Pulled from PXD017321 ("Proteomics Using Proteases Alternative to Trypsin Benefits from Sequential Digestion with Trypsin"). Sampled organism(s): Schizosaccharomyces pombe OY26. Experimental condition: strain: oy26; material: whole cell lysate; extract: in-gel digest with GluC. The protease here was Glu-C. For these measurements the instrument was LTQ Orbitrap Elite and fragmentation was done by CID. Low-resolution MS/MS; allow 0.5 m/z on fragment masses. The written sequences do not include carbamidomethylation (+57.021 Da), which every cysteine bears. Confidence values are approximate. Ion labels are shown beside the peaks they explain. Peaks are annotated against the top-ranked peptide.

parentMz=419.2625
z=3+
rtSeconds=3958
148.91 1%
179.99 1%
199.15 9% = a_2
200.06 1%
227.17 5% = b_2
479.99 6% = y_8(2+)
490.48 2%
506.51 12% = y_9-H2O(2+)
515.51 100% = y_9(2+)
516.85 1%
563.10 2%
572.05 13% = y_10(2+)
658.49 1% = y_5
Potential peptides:
- LLATAKQLRLE - good
Modifications: none
Theoretical neutral mass: 1254.7660 Da
Bonds covered: 4 of 10
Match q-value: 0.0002
Taxon: Schizosaccharomyces pombe
Measured neutral mass: 1254.766 Da
Order taken from the database: T4-K6, Q7-E11